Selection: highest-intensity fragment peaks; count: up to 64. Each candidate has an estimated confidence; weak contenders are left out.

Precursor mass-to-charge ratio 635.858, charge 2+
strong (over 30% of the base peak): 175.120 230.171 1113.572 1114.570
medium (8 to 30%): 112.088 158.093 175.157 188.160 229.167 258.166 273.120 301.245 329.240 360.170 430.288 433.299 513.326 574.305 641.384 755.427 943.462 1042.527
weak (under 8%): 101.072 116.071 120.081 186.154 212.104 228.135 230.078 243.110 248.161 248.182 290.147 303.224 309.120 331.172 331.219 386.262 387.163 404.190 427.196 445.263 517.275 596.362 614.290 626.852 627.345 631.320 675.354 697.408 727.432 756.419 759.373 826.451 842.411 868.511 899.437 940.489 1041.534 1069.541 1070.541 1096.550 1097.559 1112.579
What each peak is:
433.299 → y2 +GK(tmt)
596.362 → y3 +Y
697.408 → y4 +T
826.451 → y5 +E
940.489 → y6 +N
331.219 → b1 +(tmt)-T
445.263 → b2 +N
574.305 → b3 +E
675.354 → b4 +T
303.224 → a1
626.852 → prec-18^2
627.345 → prec-17^2
230.171 → whole tag
Possible identities:
1) (tmt)-TNETYGK(tmt): 0.90
Molecular formula: C50[13C]8H93N11[15N]2O18
Calculated monoisotopic mass: 1269.6971 Da
Intensity explained: 23%
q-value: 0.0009
Precursor neutral mass: 1269.701 Da
Order not shown by the fragments: G6-K7

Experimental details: Digested with trypsin. Instrument | Q Exactive HF.